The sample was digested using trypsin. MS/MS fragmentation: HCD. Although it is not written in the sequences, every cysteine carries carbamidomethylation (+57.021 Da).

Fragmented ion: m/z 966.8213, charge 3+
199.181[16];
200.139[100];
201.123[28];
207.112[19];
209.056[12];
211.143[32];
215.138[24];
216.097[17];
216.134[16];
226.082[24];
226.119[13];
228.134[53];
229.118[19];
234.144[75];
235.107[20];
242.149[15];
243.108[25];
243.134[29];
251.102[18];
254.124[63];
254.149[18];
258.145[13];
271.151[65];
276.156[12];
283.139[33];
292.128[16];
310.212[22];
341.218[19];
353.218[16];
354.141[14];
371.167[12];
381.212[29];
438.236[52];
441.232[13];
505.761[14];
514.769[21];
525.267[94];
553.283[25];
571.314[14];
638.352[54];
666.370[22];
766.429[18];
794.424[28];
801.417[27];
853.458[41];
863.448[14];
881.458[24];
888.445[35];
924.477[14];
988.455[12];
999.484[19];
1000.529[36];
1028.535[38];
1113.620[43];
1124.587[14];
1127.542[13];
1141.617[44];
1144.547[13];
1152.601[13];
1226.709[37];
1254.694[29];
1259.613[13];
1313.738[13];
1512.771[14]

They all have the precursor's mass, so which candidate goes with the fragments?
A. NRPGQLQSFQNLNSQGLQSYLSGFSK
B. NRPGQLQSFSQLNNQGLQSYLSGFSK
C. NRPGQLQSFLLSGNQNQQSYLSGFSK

It is C, NRPGQLQSFLLSGNQNQQSYLSGFSK.

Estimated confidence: 99%
What each peak is: 234.144 = y2, 381.212 = y3, 438.236 = y4, 525.267 = y5, 638.352 = y6, 801.417 = y7, 888.445 = y8, 1144.547 = y10, 271.151 = b2, 553.283 = b5, 666.370 = b6, 794.424 = b7, 881.458 = b8, 441.232 = b8^2+, 1028.535 = b9, 514.769 = b9^2+, 1141.617 = b10, 571.314 = b10^2+, 1254.694 = b11, 1512.771 = b14, 1259.613 = b23^2+, 216.134 = y2-H2O, 999.484 = y9-NH3, 1127.542 = y10-NH3, 254.124 = b2-NH3, 863.448 = b8-H2O, 505.761 = b9-H2O^2+, 1124.587 = b10-NH3, 766.429 = a7, 853.458 = a8, 1000.529 = a9, 1113.620 = a10, 201.123 = internal-LS, 207.112 = internal-SF-CO, 216.097 = internal-QS, 235.107 = internal-SF, 242.149 = internal-QL, 243.108 = internal-NQ, 251.102 = internal-SY, 258.145 = internal-LSG, 283.139 = internal-PGQ, 292.128 = internal-SGF, 371.167 = internal-QNQ